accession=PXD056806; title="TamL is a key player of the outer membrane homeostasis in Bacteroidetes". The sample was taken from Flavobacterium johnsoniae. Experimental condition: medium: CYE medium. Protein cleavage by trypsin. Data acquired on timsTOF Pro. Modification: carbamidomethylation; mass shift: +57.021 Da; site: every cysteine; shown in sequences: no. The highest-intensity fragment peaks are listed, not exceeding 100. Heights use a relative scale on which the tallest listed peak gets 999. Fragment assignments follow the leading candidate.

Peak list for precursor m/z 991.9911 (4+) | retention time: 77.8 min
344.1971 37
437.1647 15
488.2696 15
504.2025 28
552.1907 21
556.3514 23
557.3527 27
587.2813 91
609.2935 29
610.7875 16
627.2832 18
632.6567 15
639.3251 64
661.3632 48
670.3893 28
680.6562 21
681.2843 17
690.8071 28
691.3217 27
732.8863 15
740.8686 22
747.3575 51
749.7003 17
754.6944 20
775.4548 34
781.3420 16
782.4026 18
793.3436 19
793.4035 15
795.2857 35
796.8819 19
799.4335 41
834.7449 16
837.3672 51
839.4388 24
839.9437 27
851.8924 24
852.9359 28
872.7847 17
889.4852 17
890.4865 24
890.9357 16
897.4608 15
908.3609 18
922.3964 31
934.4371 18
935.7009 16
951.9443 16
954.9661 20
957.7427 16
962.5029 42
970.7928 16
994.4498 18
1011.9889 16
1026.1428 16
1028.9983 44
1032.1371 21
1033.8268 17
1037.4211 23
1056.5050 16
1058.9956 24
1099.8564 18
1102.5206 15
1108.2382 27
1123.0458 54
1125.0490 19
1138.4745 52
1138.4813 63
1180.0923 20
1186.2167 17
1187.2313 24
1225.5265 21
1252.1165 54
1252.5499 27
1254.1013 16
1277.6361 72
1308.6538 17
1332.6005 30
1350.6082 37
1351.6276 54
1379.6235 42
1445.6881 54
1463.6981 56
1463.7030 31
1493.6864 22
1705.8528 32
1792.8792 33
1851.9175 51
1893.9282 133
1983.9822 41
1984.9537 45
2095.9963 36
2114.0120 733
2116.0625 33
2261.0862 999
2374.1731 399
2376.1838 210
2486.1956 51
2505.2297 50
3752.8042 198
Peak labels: 661.3632 -> y6, 1277.6361 -> y11, 639.3251 -> y11^2, 782.4026 -> y14^2, 839.4388 -> y15^2, 1792.8792 -> y16, 1893.9282 -> y17, 1028.9983 -> y18^2, 2114.0120 -> y19, 2261.0862 -> y20, 2374.1731 -> y21, 834.7449 -> y22^3, 1186.2167 -> y31^3, 3752.8042 -> y33, 556.3514 -> b5, 670.3893 -> b6, 799.4335 -> b7, 962.5029 -> b8, 1350.6082 -> b12, 1463.7030 -> b13, 1851.9175 -> b16, 2095.9963 -> y19-18, 1493.6864 -> y27-17^2, 1332.6005 -> b12-18, 1445.6881 -> b13-18, 344.1971 -> int PVF, 437.1647 -> int YGDT, 587.2813 -> int PVFNE, 839.9437 -> y15^2+i
Top candidate: LVPVFNEYGDTDIQIFGYTDNTGKPEYNLTLSGQR, 99%
PTMs: none; Theoretical neutral mass: 3963.9167 Da; Error: +4.7 ppm; Bond coverage: 18 of 34; Protein: Outer membrane protein OmpA (SAMN05444388_103241, A0A1M5KWV7); Residues: 133-167; Measured neutral mass: 3963.935 Da; Order not fixed by the main ion series: L1-V2, P3-V4, G9-D12, T22-K24, P25-L29, T30-R35